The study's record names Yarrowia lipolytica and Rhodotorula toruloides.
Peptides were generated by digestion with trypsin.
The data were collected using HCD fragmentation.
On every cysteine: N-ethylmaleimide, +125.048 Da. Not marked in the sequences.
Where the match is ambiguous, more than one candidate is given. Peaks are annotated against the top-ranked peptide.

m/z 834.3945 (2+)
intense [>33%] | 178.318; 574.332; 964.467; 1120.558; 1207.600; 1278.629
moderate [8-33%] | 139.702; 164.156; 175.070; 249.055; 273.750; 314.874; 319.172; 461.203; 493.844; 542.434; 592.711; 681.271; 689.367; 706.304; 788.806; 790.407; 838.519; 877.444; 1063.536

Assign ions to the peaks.
y3: 319.172
y6: 574.332
y7: 689.367
y8: 790.407
y9: 877.444
y10: 964.467
y11: 1063.536
y12: 1120.558
y13: 1207.600
y14: 1278.629
b2: 175.070
b5: 461.203

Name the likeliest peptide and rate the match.
- SSSQASGVSSTN(deam)GVVGSR [almost certain, 98%]

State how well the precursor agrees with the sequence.
The deviation from the calculated m/z of 834.3952 is -0.8 ppm.

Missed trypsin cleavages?
No missed sites.

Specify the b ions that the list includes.
b2 and b5.

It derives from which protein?
Galactose oxidase (FGENESH: predicted gene_13.137, A0A0K3CT90, Rhodotorula toruloides), residues 679 to 696.